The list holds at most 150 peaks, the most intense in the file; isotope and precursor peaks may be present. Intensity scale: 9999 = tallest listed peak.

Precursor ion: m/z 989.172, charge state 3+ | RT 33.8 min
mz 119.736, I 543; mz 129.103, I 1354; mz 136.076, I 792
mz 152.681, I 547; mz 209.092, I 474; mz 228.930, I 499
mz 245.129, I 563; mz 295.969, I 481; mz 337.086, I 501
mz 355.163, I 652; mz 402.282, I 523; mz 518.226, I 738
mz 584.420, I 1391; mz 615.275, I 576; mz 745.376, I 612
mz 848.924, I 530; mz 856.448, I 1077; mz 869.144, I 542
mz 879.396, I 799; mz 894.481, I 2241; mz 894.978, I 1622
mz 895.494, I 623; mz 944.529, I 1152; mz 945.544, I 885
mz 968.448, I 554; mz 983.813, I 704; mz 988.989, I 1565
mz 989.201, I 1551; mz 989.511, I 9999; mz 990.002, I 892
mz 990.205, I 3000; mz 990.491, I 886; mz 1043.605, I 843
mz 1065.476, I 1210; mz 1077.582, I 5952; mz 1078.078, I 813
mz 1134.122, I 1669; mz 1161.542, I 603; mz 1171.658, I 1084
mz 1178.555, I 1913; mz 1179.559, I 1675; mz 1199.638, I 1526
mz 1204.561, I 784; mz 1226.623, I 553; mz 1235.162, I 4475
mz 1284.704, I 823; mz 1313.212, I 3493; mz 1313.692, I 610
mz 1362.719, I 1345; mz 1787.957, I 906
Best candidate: NKEQDYTWIPAADYVQVMNDPVLKK
Est. probability: 90%
Not ruled out: none
Mods: none; Formula: C134H205N33O41S; Backbone bonds with an ion: 8 of 24; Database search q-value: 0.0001; Protein's organism: Acididesulfobacillus acetoxydans; Neutral mass: 2964.494 Da
Peak identities: y16++ (894.481); b9 (1178.555); b9 13C (1179.559); y16++ 13C (894.978); y5 (584.420); y1-H2O (129.103); b8 (1065.476); y8 (944.529); y10 (1171.658); y16 (1787.957); y9 (1043.605); b7 (879.396); imm. Y (136.076); int. PAADY (518.226); b3-NH3 (355.163); b9-NH3 (1161.542); b5 (615.275)

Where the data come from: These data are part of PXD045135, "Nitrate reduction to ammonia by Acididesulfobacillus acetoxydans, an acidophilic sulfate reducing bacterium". The sample was sourced from Acididesulfobacillus acetoxydans. Experimental condition: strain: DSM 29876; material: cells; medium: anoxic basal medium with glycerol and yeast extract; time: mid-exponential phase; treatment: nitrate as electron acceptor (20 mM nitrate). Digestion protease: trypsin. Data were collected with HCD fragmentation on Orbitrap Exploris 480.